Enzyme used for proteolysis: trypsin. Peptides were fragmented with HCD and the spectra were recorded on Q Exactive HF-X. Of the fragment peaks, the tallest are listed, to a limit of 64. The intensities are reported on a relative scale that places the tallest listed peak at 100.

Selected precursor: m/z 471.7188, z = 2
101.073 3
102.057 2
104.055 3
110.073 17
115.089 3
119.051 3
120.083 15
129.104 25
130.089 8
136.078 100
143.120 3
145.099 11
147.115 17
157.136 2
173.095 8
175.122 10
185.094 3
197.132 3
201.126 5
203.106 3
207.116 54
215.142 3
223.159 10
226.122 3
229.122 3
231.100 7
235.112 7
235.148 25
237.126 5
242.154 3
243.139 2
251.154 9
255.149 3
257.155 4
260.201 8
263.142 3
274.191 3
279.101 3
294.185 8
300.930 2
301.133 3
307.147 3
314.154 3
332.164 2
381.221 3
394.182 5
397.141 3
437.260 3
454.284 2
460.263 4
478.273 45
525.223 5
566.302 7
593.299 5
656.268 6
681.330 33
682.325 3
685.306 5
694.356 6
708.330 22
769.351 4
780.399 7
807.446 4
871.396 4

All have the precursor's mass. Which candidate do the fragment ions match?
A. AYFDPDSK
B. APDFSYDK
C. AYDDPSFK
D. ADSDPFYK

The answer is AYDDPSFK, option C. How many b and y ions match? 4 for A, 2 for B, 7 for C and 2 for D.

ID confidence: 99%
Fragment assignments: imm(Y) = 136.078; a2 = 207.116; y4 = 478.273; y1-H2O = 129.104; y6 = 708.330; y1 = 147.115; imm(F) = 120.083; y1-NH3 = 130.089; y2 = 294.185; b2 = 235.112; y5 = 593.299; y7 = 871.396; y4-H2O = 460.263; y3 = 381.221; internal-PS = 185.094; internal-PSF-H2O = 314.154; internal-YD = 279.101; internal-PSF = 332.164